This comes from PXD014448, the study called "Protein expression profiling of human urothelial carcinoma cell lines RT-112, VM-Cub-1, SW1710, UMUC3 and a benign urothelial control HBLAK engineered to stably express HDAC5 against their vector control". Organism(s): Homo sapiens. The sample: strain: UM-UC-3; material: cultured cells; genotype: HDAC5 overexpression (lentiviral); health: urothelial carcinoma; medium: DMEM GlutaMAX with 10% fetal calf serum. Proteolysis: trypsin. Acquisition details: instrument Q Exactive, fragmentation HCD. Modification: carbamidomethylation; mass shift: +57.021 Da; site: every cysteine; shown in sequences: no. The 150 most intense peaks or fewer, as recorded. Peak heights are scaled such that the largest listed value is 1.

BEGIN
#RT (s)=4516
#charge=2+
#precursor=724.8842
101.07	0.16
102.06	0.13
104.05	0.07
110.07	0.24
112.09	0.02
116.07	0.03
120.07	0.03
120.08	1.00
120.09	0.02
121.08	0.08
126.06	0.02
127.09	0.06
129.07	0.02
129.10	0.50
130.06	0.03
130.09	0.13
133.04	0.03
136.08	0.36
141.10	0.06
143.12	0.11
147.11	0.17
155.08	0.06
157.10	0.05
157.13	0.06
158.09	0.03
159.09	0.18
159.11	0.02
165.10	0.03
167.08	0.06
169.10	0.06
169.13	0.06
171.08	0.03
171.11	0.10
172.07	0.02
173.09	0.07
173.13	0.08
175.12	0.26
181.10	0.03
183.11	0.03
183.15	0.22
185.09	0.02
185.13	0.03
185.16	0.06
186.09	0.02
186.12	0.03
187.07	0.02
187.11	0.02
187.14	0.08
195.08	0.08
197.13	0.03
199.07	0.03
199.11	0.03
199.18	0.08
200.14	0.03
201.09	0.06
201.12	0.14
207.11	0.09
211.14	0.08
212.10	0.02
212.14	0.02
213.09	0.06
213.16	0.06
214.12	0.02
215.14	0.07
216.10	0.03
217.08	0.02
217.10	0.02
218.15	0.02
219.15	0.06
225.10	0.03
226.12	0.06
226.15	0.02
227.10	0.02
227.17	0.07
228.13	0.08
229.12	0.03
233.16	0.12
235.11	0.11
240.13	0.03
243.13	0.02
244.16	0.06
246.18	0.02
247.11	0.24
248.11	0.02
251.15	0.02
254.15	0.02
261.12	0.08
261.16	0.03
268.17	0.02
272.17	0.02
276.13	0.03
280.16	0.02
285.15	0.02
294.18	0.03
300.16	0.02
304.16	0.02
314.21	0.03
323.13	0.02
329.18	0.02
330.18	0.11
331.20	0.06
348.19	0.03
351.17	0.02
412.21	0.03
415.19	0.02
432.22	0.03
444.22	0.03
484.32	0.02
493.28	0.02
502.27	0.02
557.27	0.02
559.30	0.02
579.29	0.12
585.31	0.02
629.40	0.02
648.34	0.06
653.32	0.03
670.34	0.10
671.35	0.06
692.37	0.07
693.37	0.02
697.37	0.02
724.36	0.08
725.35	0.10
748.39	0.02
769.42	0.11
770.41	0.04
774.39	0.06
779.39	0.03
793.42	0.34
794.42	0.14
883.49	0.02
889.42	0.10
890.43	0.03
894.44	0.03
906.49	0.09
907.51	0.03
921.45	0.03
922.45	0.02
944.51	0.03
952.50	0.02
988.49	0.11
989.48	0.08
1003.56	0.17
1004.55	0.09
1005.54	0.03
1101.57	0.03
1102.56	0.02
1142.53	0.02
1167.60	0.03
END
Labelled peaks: 147.11 y1 | 244.16 y2 | 331.20 y3 | 559.30 y5 | 774.39 y7 | 889.42 y8 | 988.49 y9 | 1101.57 y10 | 235.11 b2 | 348.19 b3 | 1003.56 b9 | 129.10 y1-H2O | 130.09 y1-NH3 | 226.15 y2-H2O | 670.34 y6-NH3 | 217.10 b2-H2O | 330.18 b3-H2O | 207.11 a2 | 314.21 internal SLL | 329.18 internal SQL | 101.07 immonium Q | 120.08 immonium F | 121.08 immonium F iso1 | 671.35 y6-NH3 iso1 | 890.43 y8 iso1 | 1102.56 y10 iso1
Peptide: FSLLVDSQLDSPK, probability 99%
Precursor mass error: -1.4 ppm
Intensity explained: 32%
Cleavages seen: 10 of 12
Organism: Homo sapiens
Order not shown by the fragments: F1-S2, S7-Q8